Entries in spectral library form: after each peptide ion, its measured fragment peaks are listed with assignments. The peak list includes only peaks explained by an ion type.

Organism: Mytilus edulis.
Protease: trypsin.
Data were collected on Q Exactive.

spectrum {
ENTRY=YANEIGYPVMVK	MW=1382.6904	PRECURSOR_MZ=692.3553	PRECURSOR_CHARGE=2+
{102.055, 7} (immonium E)
{129.102, 26} (y1-H2O)
{130.086, 12} (y1-NH3)
{136.076, 100} (immonium Y)
{147.112, 21} (y1)
{207.113, 32} (a2)
{235.107, 17} (b2)
{246.180, 8} (y2)
{315.129, 8} (internal-ANE)
{318.142, 6} (internal-GYP)
{328.169, 15} (internal-PVM)
{339.166, 3} (internal-NEI-H2O)
{349.149, 12} (b3)
{357.176, 3} (internal-NEI)
{377.220, 18} (y3)
{417.213, 7} (internal-GYPV)
{427.237, 10} (internal-PVMV)
{478.193, 9} (b4)
{573.342, 40} (y5)
{736.399, 6} (y6)
{793.429, 33} (y7)
{906.512, 17} (y8)
{1149.594, 3} (y10)
}
Confidence in the match: 99%

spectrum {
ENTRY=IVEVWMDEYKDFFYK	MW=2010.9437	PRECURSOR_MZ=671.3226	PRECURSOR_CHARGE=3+
{147.112, 22} (y1)
{159.091, 85} (immonium W)
{185.164, 100} (a2)
{201.122, 46} (internal-VE-CO)
{213.159, 58} (b2)
{229.117, 49} (internal-VE)
{310.175, 50} (y2)
{538.262, 13} (internal-KDFF)
{604.314, 24} (y4)
{847.425, 16} (y6)
{1010.493, 22} (y7)
{1254.560, 54} (y9)
{1385.610, 21} (y10)
}
Confidence in the match: 99%

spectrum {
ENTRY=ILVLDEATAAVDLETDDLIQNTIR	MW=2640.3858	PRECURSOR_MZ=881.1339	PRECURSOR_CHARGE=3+
{199.179, 22} (a2)
{201.123, 50} (internal-LD-CO)
{215.101, 7} (internal-VD)
{215.138, 9} (internal-TI)
{227.175, 62} (b2)
{229.117, 21} (internal-LD)
{245.075, 15} (internal-DE)
{288.204, 13} (y2)
{326.242, 16} (b3)
{332.108, 12} (internal-TDD)
{358.160, 17} (internal-LDE)
{389.251, 12} (y3)
{503.292, 39} (y4)
{631.349, 100} (y5)
{744.432, 87} (y6)
{857.512, 20} (y7)
{908.506, 37} (b9-H2O)
{972.557, 62} (y8)
{997.544, 38} (b10)
{1070.535, 12} (y9-NH3)
{1087.565, 47} (y9)
{1171.591, 16} (y10-NH3)
{1188.618, 85} (y10)
{1317.664, 56} (y11)
{1545.784, 19} (y13)
}
Confidence in the match: 99%

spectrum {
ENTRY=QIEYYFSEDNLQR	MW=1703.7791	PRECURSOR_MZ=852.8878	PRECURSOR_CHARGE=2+
{120.080, 23} (immonium F)
{136.075, 100} (immonium Y)
{158.092, 6} (y1-NH3)
{175.119, 34} (y1)
{200.138, 5} (internal-NL-CO)
{214.154, 35} (a2)
{215.138, 6} (internal-IE-CO)
{224.138, 11} (b2-H2O)
{225.122, 8} (b2-NH3)
{228.133, 5} (internal-NL)
{242.149, 8} (b2)
{243.133, 5} (internal-IE)
{293.112, 5} (internal-EY)
{353.180, 15} (b3-H2O)
{354.164, 25} (b3-NH3)
{371.190, 17} (b3)
{517.232, 9} (b4-NH3)
{530.304, 35} (y4)
{645.325, 9} (y5)
{774.373, 7} (y6)
{843.895, 9} (parent-H2O^2+)
{844.389, 20} (b6)
{861.405, 65} (y7)
{1008.473, 91} (y8)
{1171.531, 72} (y9)
{1334.605, 47} (y10)
{1445.633, 18} (y11-H2O)
{1463.640, 51} (y11)
}
Confidence in the match: 90%